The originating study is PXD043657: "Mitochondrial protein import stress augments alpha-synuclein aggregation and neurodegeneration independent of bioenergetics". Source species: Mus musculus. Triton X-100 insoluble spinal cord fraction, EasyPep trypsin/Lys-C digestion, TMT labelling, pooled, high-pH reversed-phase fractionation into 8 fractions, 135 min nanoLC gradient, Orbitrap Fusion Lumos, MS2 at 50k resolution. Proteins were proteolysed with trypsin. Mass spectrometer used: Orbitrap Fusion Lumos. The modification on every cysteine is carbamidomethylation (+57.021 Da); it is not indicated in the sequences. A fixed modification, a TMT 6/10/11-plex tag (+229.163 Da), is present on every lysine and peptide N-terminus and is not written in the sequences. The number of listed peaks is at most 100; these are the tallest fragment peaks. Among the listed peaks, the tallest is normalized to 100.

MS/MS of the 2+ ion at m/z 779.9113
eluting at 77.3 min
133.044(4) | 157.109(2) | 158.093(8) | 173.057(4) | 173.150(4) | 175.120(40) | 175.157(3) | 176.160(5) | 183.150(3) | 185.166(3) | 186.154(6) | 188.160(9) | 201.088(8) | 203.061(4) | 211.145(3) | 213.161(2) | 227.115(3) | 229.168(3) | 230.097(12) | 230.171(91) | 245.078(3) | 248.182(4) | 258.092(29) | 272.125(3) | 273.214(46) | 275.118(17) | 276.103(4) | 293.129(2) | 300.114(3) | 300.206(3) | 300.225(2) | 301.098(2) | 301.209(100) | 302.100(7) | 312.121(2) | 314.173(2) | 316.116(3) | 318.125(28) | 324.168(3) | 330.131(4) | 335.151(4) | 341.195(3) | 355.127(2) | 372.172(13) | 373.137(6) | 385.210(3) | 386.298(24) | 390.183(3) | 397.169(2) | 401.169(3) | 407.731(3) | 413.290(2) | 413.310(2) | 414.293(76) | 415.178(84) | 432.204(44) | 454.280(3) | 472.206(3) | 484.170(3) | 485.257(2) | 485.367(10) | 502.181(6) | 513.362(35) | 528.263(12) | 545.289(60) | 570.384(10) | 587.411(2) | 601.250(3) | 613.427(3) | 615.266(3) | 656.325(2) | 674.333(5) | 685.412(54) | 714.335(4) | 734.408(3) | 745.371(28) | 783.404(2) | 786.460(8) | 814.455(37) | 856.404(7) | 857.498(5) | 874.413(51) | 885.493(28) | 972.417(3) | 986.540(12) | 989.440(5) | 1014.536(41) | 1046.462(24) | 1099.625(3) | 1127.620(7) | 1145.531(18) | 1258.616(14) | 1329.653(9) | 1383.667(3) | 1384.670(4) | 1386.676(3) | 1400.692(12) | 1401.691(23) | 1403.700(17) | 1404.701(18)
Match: ALVGDEAELPCR (confidence 99%)
PTMs: only the fixed ones
Chemical formula: C63[13C]4H112N17[15N]O22S
Mass error: +3.6 ppm
Backbone bonds with an ion: 11 of 11
Measured neutral mass: 1557.808 Da
Explained peaks: 133.044 imm. C(cam) | 157.109 y(1)-H2O | 158.093 y(1)-NH3 | 173.057 int. GD | 175.120 y(1) | 183.150 int. LP-CO | 185.166 int. LV-CO | 201.088 int. EA | 211.145 int. LP | 213.161 int. LV | 230.097 int. PC-CO | 230.171 intact tag | 245.078 int. DE | 258.092 int. PC | 272.125 int. VGD | 273.214 a(1) | 301.209 b(1) | 302.100 int. GDE | 312.121 int. EAE-H2O | 314.173 int. AEL | 316.116 int. DEA | 318.125 y(2)-NH3 | 330.131 int. EAE | 335.151 y(2) | 373.137 int. GDEA | 385.210 int. LVGD | 386.298 a(2) | 401.169 int. VGDE | 414.293 b(2) | 415.178 y(3)-NH3 | 432.204 y(3) | 485.367 a(3) | 513.362 b(3) | 528.263 y(4)-NH3 | 545.289 y(4) | 570.384 b(4) | 656.325 y(5)-H2O | 674.333 y(5) | 685.412 b(5) | 745.371 y(6) | 786.460 a(6) | 814.455 b(6) | 856.404 y(7)-H2O | 857.498 a(7) | 874.413 y(7) | 885.493 b(7) | 972.417 y(8)-NH3 | 986.540 a(8) | 989.440 y(8) | 1014.536 b(8) | 1046.462 y(9) | 1099.625 a(9) | 1127.620 b(9) | 1145.531 y(10) | 1258.616 y(11)